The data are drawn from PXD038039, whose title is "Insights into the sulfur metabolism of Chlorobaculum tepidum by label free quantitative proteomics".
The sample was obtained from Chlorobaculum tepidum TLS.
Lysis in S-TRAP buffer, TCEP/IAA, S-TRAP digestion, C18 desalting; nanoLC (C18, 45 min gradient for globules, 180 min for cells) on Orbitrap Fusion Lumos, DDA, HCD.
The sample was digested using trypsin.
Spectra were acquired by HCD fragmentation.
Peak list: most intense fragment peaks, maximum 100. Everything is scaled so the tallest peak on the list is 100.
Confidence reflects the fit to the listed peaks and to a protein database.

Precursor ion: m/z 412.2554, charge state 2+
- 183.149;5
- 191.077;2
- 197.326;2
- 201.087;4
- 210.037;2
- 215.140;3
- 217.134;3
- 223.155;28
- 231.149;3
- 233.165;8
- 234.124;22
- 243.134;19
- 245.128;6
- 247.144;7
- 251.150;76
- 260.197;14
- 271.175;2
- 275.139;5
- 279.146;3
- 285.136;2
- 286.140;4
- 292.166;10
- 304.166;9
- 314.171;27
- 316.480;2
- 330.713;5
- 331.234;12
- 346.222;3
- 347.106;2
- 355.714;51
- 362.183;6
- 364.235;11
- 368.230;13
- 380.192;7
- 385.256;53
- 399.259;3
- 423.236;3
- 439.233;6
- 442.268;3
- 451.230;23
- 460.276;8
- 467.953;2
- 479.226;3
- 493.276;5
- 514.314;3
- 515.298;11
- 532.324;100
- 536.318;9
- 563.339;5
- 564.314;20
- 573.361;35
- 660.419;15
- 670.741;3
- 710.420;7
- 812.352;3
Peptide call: LHLEALK
P(correct): 0.99
PTMs: none
Monoisotopic mass: 822.4963 Da
Mass error: -0.1 ppm
Share of listed intensity explained: 50%
Bond coverage: 5 of 6
Source protein: Sulfite reductase, dissimilatory-type, alpha subunit (dsrA-1, Q8K5E9)
Identified fragments:
- y2, 260.197
- y3, 331.234
- y4, 460.276
- y5, 573.361
- y6, 710.420
- y6^2+, 355.714
- b2, 251.150
- b3, 364.235
- b4, 493.276
- b4^2+, 247.144
- b5, 564.314
- y4-H2O, 442.268
- b3-H2O, 346.222
- a2, 223.155
- a5, 536.318
- internal-LEA, 314.171
- internal-HLE-H2O, 362.183
- internal-HLE, 380.192
- internal-HLEA, 451.230